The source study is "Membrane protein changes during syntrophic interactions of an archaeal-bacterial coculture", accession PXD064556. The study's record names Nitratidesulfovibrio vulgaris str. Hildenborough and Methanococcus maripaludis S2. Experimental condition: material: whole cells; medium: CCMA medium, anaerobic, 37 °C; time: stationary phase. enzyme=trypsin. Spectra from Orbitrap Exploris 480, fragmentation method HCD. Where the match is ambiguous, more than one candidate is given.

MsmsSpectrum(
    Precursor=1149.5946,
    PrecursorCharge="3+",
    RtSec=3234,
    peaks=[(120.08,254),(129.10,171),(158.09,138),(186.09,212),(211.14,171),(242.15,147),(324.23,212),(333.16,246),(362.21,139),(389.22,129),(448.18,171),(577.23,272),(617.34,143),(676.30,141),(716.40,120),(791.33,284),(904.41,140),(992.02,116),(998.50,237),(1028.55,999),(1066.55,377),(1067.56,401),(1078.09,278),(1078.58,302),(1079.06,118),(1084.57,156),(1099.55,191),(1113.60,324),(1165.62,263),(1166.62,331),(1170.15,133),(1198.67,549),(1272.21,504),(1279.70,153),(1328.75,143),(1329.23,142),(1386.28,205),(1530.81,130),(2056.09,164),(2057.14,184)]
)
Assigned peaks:
| m/z | ion |
|---|---|
| 120.08 | Imm-F |
| 129.10 | y1-H2O |
| 158.09 | a2 |
| 186.09 | b2 |
| 242.15 | int GLA |
| 333.16 | b3 |
| 362.21 | y4 |
| 389.22 | int FGLA |
| 448.18 | b4 |
| 577.23 | b5 |
| 676.30 | b6 |
| 791.33 | b7 |
| 904.41 | b8 |
| 998.50 | y10 |
| 1028.55 | y20++ |
| 1078.09 | y21++ |
| 1099.55 | y11 |
| 1113.60 | y22++ |
| 1165.62 | b22-H2O++ |
| 1170.15 | y23++ |
| 1198.67 | y24++ |
| 1272.21 | y25++ |
| 1328.75 | y26++ |
| 1530.81 | y15 |
| 2056.09 | y20 |
Call: NAFDEVDIFGLAVPVTLDGFKVTPYAAYASAGK, 99%
PTMs: none
Calculated monoisotopic mass: 3445.7446 Da
Error: +5.0 ppm
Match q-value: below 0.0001
Protein match: Outer membrane porin (DVU_0797, Q72DY2)
Measured neutral mass: 3445.762 Da
Residues the ladder does not order: N1-A2, P14-D18, G19-V22, P24-A29, S30-K33